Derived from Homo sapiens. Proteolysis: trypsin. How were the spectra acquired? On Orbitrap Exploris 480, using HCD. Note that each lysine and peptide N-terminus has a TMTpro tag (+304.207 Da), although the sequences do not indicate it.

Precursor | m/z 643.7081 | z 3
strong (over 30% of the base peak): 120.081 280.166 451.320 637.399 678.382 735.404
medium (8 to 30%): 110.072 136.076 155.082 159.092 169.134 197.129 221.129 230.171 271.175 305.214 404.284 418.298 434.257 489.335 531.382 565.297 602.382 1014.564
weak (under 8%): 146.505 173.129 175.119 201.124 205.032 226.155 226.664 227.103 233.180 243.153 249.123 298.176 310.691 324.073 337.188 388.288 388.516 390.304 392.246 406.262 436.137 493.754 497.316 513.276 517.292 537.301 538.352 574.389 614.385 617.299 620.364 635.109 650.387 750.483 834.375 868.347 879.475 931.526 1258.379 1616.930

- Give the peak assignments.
  120.081	F immonium
155.082	GP internal
159.092	W immonium
169.134	PV-CO internal
173.129	VT-CO internal
197.129	PV internal
201.124	VT internal
221.129	TF-CO internal
249.123	TF internal
280.166	PVT-H2O internal
298.176	PVT internal
305.214	cleaved tag
310.691	y2-NH3(2+)
406.262	a1
434.257	b1
451.320	y1
537.301	a2
565.297	b2
637.399	y2
650.387	a3
678.382	b3
735.404	b4
750.483	y3
931.526	b6
1014.564	b7-H2O

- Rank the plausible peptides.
  EMLGPVTFIWK
Assignment confidence: 0.99
Could also be: none

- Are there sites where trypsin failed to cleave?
  Count: 0.